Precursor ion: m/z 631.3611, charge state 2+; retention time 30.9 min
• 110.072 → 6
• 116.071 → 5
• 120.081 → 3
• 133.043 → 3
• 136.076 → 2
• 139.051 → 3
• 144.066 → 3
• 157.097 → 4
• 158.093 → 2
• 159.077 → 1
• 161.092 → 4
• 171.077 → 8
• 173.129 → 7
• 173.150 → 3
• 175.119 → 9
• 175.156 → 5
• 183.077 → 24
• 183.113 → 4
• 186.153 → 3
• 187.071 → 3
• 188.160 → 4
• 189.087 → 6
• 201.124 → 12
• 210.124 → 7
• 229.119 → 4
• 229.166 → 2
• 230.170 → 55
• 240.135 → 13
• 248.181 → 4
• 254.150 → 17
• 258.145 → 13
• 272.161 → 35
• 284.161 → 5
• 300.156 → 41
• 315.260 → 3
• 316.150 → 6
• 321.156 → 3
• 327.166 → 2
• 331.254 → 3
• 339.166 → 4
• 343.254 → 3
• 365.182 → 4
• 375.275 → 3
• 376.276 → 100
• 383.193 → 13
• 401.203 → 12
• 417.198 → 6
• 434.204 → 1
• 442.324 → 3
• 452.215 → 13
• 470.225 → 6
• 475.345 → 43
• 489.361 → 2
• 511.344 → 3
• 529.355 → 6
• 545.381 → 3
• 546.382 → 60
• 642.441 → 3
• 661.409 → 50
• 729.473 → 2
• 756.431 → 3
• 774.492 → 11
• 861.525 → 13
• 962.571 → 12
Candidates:
1. (ac)-TGVTSLDAVK(tmt) (confident)
Modified residues: acetylation on the N-terminus and a TMT 6/10/11-plex tag on K10 | Molecular formula: C52[13C]4H97N12[15N]O19 | Calculated mass: 1260.7128 Da | Precursor mass error: -4.1 ppm | Intensity explained: 81% | Bond coverage: 8 of 9 | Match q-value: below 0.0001 | Precursor neutral mass: 1260.708 Da | Order taken from the database: G2-V3
Ions assigned: y1 = 376.276; y3 = 546.382; intact tag = 230.170; y4 = 661.409; y2 = 475.345; b3 = 300.156; a3 = 272.161; b2-H2O = 183.077; internal GVT = 258.145; internal GVT-H2O = 240.135; y6 = 861.525; b4-H2O = 383.193; b4 = 401.203; internal VT = 201.124; y7 = 962.571; y5 = 774.492; internal TS-H2O = 171.077; internal VT-CO = 173.129; internal SLD = 316.150; b5-H2O = 470.225; internal TS = 189.087; internal TSLD = 417.198; y3-NH3 = 529.355; a1 = 116.071; internal GV = 157.097; internal VT-H2O = 183.113; internal LD = 229.119; internal TS-CO = 161.092; b1 = 144.066; internal DA = 187.071; internal DA-CO = 159.077

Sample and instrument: Origin (species): Danio rerio. Sample details: material: testis; time: 21 days exposure. The digest was prepared with trypsin. Note that the instrument was Q Exactive.